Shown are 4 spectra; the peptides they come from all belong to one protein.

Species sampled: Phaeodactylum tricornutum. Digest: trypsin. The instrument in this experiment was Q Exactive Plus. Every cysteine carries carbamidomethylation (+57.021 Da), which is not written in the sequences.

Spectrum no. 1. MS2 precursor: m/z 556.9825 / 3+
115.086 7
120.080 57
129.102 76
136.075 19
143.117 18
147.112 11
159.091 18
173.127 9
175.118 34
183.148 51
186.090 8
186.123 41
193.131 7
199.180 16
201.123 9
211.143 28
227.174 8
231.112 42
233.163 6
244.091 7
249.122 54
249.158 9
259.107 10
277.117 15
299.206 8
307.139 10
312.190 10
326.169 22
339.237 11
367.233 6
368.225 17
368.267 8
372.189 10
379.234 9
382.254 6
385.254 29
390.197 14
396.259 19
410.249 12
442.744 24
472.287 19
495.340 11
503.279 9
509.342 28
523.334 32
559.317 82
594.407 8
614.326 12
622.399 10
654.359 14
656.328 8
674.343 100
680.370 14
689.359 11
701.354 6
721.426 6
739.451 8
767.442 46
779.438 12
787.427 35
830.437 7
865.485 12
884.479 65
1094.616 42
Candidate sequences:
#1 EFLGKPLPLDSSPIR	0.99
Matched peaks: 120.080 imm(F); 175.118 y1; 183.148 internal PL-28; 186.123 internal GK; 193.131 y3(2+); 211.143 internal PL; 249.122 a2; 259.107 b2-18; 277.117 b2; 299.206 internal LGK; 326.169 internal PLD; 339.237 internal KPL; 368.225 y3-17; 372.189 b3-18; 385.254 y3; 390.197 b3; 396.259 internal LGKP; 442.744 y8(2+); 472.287 y4; 559.317 y5; 654.359 b6-18; 656.328 y6-18; 674.343 y6; 767.442 b7-18; 787.427 y7; 865.485 b8-17; 884.479 y8; 1094.616 y10

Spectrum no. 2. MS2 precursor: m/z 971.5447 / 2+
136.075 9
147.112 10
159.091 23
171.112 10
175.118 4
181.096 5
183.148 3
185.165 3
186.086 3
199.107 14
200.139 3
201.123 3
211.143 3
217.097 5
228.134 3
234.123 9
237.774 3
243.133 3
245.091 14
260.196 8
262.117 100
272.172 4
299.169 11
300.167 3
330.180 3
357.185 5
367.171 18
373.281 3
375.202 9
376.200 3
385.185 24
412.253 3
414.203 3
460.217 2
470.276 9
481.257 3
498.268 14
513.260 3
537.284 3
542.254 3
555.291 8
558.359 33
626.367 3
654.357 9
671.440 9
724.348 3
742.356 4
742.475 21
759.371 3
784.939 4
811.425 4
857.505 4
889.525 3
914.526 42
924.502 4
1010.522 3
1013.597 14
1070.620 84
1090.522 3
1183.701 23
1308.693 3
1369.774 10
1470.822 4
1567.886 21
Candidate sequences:
#1 FNLPTWLGVGDAIGQLLK	0.99
Matched peaks: 147.112 y1; 159.091 imm(W); 171.112 internal LG; 181.096 internal PT-18; 183.148 internal LP-28; 186.086 internal GQ; 199.107 internal PT; 200.139 internal NL-28; 211.143 internal LP; 228.134 internal NL; 234.123 a2; 245.091 b2-17; 260.196 y2; 262.117 b2; 272.172 internal WL-28; 299.169 internal IGQ; 300.167 internal WL; 357.185 b3-18; 373.281 y3; 375.202 b3; 385.185 internal PTW; 412.253 internal IGQL; 498.268 internal LPTW; 555.291 b5-18; 558.359 y5; 654.357 internal PTWLGV; 671.440 y6; 742.356 b6-17; 742.475 y7; 759.371 b6; 857.505 y8; 914.526 y9; 1013.597 y10; 1070.620 y11; 1183.701 y12; 1369.774 y13; 1470.822 y14; 1567.886 y15

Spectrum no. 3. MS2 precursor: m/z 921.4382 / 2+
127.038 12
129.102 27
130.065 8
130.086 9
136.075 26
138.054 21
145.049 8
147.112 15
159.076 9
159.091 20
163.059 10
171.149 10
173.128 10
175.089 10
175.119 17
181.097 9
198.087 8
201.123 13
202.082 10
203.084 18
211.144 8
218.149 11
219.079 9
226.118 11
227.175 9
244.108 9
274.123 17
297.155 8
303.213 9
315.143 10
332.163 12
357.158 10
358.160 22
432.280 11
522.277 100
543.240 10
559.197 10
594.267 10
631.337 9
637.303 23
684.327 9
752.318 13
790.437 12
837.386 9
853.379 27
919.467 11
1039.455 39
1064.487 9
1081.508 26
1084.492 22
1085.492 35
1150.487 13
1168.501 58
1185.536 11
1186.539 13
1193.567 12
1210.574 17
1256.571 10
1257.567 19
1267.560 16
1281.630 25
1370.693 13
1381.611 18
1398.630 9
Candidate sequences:
#1 MAATWAQYETQETLAK	0.99
Matched peaks: 129.102 y1-18; 130.086 y1-17; 136.075 imm(Y); 147.112 y1; 159.091 imm(W); 175.089 a2; 201.123 y2-17; 203.084 b2; 218.149 y2; 274.123 b3; 357.158 b4-18; 432.280 y4; 543.240 b5-18; 919.467 y8; 1193.567 y10-17; 1281.630 y11

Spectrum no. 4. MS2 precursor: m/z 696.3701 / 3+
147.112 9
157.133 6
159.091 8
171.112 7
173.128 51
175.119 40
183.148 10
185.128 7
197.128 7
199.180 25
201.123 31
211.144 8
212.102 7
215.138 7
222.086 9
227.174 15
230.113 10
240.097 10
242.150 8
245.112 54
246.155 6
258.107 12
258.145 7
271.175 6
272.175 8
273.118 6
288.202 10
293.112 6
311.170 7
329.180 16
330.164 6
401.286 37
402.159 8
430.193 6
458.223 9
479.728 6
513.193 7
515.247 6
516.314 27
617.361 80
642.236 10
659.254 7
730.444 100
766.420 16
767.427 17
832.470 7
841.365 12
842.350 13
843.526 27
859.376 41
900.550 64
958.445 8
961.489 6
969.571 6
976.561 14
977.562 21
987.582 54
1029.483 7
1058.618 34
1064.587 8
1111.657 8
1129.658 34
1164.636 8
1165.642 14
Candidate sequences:
#1 SLQETGNEVAASGILTDIIR	0.99
Matched peaks: 171.112 internal VA; 173.128 a2; 175.119 y1; 197.128 internal LT-18; 199.180 internal IL-28; 201.123 b2; 212.102 internal AAS-18; 215.138 internal LT; 227.174 internal IL; 230.113 internal AAS; 240.097 internal QE-18; 242.150 internal LQ; 258.107 internal QE; 258.145 internal SGI; 271.175 y2-17; 273.118 internal TGN; 288.202 y2; 311.170 b3-18; 329.180 b3; 330.164 internal LTD; 401.286 y3; 402.159 internal ETGN; 458.223 b4; 516.314 y4; 617.361 y5; 730.444 y6; 841.365 b8-18; 842.350 b8-17; 843.526 y7; 859.376 b8; 900.550 y8; 958.445 b9; 969.571 y9-18; 987.582 y9; 1029.483 b10; 1058.618 y10; 1129.658 y11

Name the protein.
phosphoenolpyruvate carboxylase (ptpepc2, F1SXA2).

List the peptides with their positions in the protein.
EFLGKPLPLDSSPIR (336-350), SLQETGNEVAASGILTDIIR (482-501), MAATWAQYETQETLAK (677-692), FNLPTWLGVGDAIGQLLK (853-870).

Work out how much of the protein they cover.
Sequence coverage is 7% (69 of 1009 residues).